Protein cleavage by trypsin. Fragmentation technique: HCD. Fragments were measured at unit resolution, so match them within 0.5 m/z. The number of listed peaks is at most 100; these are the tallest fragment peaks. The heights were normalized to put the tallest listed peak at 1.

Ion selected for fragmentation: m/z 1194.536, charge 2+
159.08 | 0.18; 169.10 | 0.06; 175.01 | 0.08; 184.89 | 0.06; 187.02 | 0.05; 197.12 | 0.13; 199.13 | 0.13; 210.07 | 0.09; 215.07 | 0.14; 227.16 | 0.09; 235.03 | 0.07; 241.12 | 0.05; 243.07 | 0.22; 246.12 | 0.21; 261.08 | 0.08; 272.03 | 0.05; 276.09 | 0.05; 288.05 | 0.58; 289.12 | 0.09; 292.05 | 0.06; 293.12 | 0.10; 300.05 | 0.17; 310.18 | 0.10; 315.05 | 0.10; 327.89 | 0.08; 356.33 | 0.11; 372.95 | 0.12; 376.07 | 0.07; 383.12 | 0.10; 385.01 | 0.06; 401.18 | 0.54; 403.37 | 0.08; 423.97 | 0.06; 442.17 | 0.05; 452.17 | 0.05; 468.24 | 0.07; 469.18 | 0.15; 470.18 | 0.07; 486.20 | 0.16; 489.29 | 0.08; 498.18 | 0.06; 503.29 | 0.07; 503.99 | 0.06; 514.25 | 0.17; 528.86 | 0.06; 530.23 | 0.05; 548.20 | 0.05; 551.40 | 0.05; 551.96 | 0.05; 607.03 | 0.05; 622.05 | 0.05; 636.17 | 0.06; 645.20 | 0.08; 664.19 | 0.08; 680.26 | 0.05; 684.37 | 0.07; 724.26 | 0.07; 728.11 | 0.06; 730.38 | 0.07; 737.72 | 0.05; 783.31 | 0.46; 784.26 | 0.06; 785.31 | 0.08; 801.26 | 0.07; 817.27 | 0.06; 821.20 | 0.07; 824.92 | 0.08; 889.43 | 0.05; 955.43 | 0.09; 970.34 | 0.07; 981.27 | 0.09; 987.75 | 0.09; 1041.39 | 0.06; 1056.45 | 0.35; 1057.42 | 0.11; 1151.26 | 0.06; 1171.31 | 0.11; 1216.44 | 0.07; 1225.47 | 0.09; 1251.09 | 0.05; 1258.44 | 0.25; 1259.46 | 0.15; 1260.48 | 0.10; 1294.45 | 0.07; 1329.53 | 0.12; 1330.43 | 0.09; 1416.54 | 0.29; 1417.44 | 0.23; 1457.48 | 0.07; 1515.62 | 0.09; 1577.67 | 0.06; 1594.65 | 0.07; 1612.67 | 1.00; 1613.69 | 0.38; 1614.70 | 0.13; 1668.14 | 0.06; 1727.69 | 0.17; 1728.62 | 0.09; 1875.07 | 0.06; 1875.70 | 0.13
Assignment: TGELIFDPVSASDTGDFTC(cam)EAR (confidence 0.99)
Elemental formula: C101H154N26O39S
Cleavages seen: 17 of 21
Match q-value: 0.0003
Fragment matches: y15 (1612.67), b3 (288.05), b4 (401.18), y6 (783.31), y15 isotope (1613.69), y9 (1056.45), y13 (1416.54), y11 (1258.44), y13 isotope (1417.44), y2 (246.12), b2 (159.08), y16 (1727.69), b5 (514.25), a5 (486.20), y11 isotope (1259.46), y12 (1329.53), y9 isotope (1057.42), y10 (1171.31), b4-H2O (383.12), y8 (955.43), y14 (1515.62), y12 isotope (1330.43), y16 isotope (1728.62), y1 (175.01), y15-H2O (1594.65), y6 isotope (784.26), a16 (1577.67), y5 (636.17)